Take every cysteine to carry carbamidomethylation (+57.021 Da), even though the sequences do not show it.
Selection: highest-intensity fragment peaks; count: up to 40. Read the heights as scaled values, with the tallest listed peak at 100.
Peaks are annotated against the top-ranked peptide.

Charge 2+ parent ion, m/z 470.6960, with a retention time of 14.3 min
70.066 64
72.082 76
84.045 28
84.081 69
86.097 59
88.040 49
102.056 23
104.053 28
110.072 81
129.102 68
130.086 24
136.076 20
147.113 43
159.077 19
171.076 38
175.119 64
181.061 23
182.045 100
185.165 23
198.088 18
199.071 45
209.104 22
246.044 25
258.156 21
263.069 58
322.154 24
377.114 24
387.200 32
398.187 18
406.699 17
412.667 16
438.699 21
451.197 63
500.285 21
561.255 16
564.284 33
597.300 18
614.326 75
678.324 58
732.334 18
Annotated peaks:
175.119 → y1 +R
322.154 → y2 +M[+15.9949]
451.197 → y3 +E
564.284 → y4 +L
678.324 → y5 +N
263.069 → b2 +DM[+15.9949]
377.114 → b3 +N
258.156 → y2-64
387.200 → y3-64
500.285 → y4-64
614.326 → y5-64
199.071 → b2-64
88.040 → a1
438.699 → prec-64(2+)
84.045 → imm(E-18)
86.097 → imm(L/I)
102.056 → imm(E)
104.053 → imm(M)
Call: DM[+15.9949]NLEM[+15.9949]R
P(correct): 99%
PTMs: oxidation on M2 and oxidation on M6; Formula: C35H61N11O15S2; Calculated mass: 939.3790 Da; Mass error: -1.7 ppm; Matched intensity: 47%; Backbone bonds with an ion: 5 of 6; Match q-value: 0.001; Measured neutral mass: 939.377 Da

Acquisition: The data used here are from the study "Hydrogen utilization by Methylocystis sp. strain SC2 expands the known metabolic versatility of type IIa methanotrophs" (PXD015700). Organism: Methylocystis hydrogenophila. Cell pellets lysed by sonication in 2% sodium deoxycholate with TCEP at 95 °C, alkylated with iodoacetamide, digested with LysC and trypsin, SDC removed with TFA, C18 desalted; label-free LC-MS/MS on Q Exactive. Experimental condition: strain: SC2; material: cells. Digested with trypsin. The instrument used was Q Exactive.